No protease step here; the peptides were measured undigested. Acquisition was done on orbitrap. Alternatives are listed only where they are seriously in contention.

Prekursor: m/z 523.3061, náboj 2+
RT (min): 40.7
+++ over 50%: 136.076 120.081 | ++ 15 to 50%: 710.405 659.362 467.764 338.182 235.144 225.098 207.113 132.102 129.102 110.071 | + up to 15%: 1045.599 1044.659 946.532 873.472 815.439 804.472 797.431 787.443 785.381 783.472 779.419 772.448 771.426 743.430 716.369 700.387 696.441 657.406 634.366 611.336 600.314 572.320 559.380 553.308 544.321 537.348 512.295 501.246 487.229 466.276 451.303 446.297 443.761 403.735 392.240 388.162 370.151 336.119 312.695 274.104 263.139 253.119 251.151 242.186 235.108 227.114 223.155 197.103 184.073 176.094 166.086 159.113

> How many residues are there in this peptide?
Its length is 9 residues.

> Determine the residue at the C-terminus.
Leucine or isoleucine, written L/I.

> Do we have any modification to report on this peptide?
No modifications to list.

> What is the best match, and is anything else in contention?
VYSHLKSVL (99%)

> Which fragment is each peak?
110.071 = H immonium | 132.102 = y1 | 136.076 = Y immonium | 235.144 = a2 | 263.139 = b2 | 338.182 = int SHL | 370.151 = int YSH-H2O | 388.162 = int YSH | 392.240 = y7^2+ | 446.297 = y4 | 466.276 = int SHLK | 487.229 = b4 | 501.246 = int YSHL | 559.380 = y5 | 572.320 = a5 | 600.314 = b5 | 696.441 = y6 | 710.405 = b6-H2O | 783.472 = y7 | 787.443 = a7 | 797.431 = b7-H2O | 815.439 = b7 | 946.532 = y8 | 1045.599 = p

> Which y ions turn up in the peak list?
y1, y4, y5, y6, y7 and y8.

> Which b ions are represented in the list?
b2, b4, b5 and b7.

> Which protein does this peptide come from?
Integrator complex subunit 11 (INTS11, Q5TA45), residues 530 to 538.